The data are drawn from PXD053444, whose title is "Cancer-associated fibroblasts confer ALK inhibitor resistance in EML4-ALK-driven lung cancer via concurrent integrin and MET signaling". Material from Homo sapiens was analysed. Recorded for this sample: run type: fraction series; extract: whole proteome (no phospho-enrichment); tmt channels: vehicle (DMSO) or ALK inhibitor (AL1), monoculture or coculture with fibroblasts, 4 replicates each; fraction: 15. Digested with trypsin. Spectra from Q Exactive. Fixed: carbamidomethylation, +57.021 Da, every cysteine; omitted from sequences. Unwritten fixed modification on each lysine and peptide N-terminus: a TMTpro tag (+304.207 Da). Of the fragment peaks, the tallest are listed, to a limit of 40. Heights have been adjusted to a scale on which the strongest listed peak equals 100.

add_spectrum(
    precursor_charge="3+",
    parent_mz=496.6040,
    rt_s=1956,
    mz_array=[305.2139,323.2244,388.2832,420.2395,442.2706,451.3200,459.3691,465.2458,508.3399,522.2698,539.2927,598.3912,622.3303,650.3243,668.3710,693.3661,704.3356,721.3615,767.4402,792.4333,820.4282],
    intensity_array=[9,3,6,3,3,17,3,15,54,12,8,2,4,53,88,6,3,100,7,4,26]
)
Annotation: y1 +K = 451.3200; y2 +G = 508.3399; y3 +C = 668.3710; y4 +V = 767.4402; b1 +C = 465.2458; b2 +G = 522.2698; b3 +Q = 650.3243; b4 +A = 721.3615; b5 +V = 820.4282; b4-NH3 = 704.3356; a3 = 622.3303; a4 = 693.3661; a5 = 792.4333; tag ion = 305.2139
Top hit: CGQAVCGK (firm, 99%)
Calculated mass: 1486.7881 Da
Mass error: +1.4 ppm
Intensity explained: 93%
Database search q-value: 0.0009
Order taken from the database: none